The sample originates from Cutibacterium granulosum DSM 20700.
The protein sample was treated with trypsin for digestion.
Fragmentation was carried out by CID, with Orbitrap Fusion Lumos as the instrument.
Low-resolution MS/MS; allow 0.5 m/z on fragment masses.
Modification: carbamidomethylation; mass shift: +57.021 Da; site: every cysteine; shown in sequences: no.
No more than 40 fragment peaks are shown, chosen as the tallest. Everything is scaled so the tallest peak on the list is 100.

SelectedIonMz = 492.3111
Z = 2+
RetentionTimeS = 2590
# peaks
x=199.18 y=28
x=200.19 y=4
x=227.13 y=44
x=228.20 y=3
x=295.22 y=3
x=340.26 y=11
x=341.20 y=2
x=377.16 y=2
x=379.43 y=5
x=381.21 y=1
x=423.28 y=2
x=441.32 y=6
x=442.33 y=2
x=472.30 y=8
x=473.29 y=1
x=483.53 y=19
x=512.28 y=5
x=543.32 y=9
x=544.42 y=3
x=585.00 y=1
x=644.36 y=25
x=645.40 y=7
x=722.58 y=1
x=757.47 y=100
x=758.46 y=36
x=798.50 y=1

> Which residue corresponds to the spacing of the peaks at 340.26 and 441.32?
A difference of 101.06 is observed; it matches threonine (T), residue mass 101.05.

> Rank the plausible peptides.
LILTAPIDK (very strong)

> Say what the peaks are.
[(199.18, "a2"), (227.13, "b2"), (340.26, "b3"), (379.43, "y7 2+"), (423.28, "b4-H2O"), (441.32, "b4"), (442.33, "b4 13C"), (472.30, "y4"), (473.29, "y4 13C"), (483.53, "p-H2O 2+"), (512.28, "b5"), (543.32, "y5"), (544.42, "y5 13C"), (644.36, "y6"), (645.40, "y6 13C"), (722.58, "b7"), (757.47, "y7"), (758.46, "y7 13C")]

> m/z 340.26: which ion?
m/z 340.26 is assigned as b3, that is, the first 3 residues (LIL), charge 1+.

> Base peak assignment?
m/z: 757.47 | Ion: y7 | Description: the last 7 residues (LTAPIDK), charge 1+

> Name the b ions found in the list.
b2, b3, b4, b5 and b7.